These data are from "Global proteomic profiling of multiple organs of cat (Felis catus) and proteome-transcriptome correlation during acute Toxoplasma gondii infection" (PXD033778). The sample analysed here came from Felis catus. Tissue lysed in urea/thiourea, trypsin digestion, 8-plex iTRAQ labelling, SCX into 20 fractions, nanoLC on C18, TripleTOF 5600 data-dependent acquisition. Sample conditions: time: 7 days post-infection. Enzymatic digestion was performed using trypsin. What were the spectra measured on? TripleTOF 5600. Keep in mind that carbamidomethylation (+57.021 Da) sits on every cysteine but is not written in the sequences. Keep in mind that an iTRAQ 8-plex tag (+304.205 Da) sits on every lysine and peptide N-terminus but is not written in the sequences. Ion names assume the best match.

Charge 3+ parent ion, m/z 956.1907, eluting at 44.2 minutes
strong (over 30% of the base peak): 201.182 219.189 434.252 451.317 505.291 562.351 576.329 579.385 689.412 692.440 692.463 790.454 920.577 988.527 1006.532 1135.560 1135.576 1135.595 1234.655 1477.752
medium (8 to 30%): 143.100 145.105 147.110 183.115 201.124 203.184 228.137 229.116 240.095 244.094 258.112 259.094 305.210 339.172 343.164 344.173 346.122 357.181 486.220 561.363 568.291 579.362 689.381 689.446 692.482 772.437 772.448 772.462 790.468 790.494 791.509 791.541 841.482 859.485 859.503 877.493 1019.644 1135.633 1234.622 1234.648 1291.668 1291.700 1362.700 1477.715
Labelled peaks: 451.317 y1 +K; 579.385 y2 +Q; 692.463 y3 +L; 791.541 y4 +V; 920.577 y5 +E; 1019.644 y6 +V; 434.252 b1 +E; 505.291 b2 +A; 576.329 b3 +A; 689.412 b4 +L; 790.468 b5 +T; 877.493 b6 +S; 1006.532 b7 +E; 1135.576 b8 +E; 1234.648 b9 +V; 1291.668 b10 +G; 1362.700 b11 +A; 1477.715 b12 +D; 561.363 y2-H2O; 562.351 y2-NH3; 772.448 b5-H2O; 859.485 b6-H2O; 988.527 b7-H2O; 201.124 int. EV-CO; 228.137 int. QV; 229.116 int. EV; 244.094 int. GAD; 259.094 int. EE; 343.164 int. VGAD; 346.122 int. SEE; 486.220 int. DLEQ; 305.210 whole tag
Top hit: EAALTSEEVGADLEQVEVLQK [99%]
Modifications: only the fixed ones | Formula: C110[13C]14H208N30[15N]2O44 | Calculated mass: 2865.5433 Da | Error: +2.4 ppm | Share of listed intensity explained: 56% | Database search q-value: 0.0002 | Protein match: Spectrin alpha, non-erythrocytic 1 (SPTAN1, A0ABI8AFI9) | Taxon: Felis catus | Residues whose order the peaks leave open: L13-Q15